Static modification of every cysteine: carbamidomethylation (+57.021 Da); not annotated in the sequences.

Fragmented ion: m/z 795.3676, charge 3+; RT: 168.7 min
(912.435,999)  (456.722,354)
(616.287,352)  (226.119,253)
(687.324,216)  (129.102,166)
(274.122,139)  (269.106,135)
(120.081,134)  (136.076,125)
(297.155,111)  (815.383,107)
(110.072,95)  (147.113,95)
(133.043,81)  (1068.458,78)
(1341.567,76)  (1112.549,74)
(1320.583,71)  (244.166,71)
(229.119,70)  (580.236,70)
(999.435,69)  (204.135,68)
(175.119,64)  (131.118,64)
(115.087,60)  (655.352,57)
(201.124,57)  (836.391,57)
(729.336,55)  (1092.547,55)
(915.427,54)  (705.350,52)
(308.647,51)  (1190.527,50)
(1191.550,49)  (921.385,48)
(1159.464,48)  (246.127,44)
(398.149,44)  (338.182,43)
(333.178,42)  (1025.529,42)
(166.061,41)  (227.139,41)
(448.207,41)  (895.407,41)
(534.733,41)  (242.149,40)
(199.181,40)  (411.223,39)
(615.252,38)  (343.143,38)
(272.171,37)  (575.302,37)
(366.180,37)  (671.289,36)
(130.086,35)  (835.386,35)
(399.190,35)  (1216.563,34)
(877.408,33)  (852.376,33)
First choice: ICFPHSQECLSLPQAPCSPR (prob. 0.99)
Precursor mass error: -2.6 ppm
Explained intensity: 62%
Bonds covered: 10 of 19
Protein's organism: Homo sapiens
Neutral mass: 2383.081 Da
Ions assigned:
(912.435,999)[y8]  (456.722,354)[y8^2]
(616.287,352)[y5]  (226.119,253)[internal PQ]
(687.324,216)[y6]  (129.102,166)[unassigned]
(274.122,139)[b2]  (269.106,135)[unassigned]
(120.081,134)[immonium F]  (136.076,125)[unassigned]
(297.155,111)[internal PQA]  (815.383,107)[y7]
(110.072,95)[immonium H]  (147.113,95)[unassigned]
(133.043,81)[immonium C(cam)]  (1068.458,78)[unassigned]
(1341.567,76)[b11-18]  (1112.549,74)[y10]
(1320.583,71)[unassigned]  (244.166,71)[unassigned]
(229.119,70)[unassigned]  (580.236,70)[b9^2]
(999.435,69)[b8]  (204.135,68)[unassigned]
(175.119,64)[y1]  (131.118,64)[unassigned]
(115.087,60)[unassigned]  (655.352,57)[unassigned]
(201.124,57)[internal LS]  (836.391,57)[unassigned]
(729.336,55)[unassigned]  (1092.547,55)[unassigned]
(915.427,54)[unassigned]  (705.350,52)[unassigned]
(308.647,51)[y5^2]  (1190.527,50)[unassigned]
(1191.550,49)[unassigned]  (921.385,48)[unassigned]
(1159.464,48)[b9]  (246.127,44)[a2]
(398.149,44)[unassigned]  (338.182,43)[unassigned]
(333.178,42)[unassigned]  (1025.529,42)[unassigned]
(166.061,41)[unassigned]  (227.139,41)[unassigned]
(448.207,41)[y8-17^2]  (895.407,41)[y8-17]
(534.733,41)[unassigned]  (242.149,40)[unassigned]
(199.181,40)[unassigned]  (411.223,39)[unassigned]
(615.252,38)[unassigned]  (343.143,38)[unassigned]
(272.171,37)[y2]  (575.302,37)[unassigned]
(366.180,37)[unassigned]  (671.289,36)[b11-18^2]
(130.086,35)[unassigned]  (835.386,35)[unassigned]
(399.190,35)[y7-18^2]  (1216.563,34)[unassigned]
(877.408,33)[unassigned]  (852.376,33)[b7-18]

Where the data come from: Taxonomy: Homo sapiens. Cleaved with trypsin. The spectra were recorded with HCD fragmentation.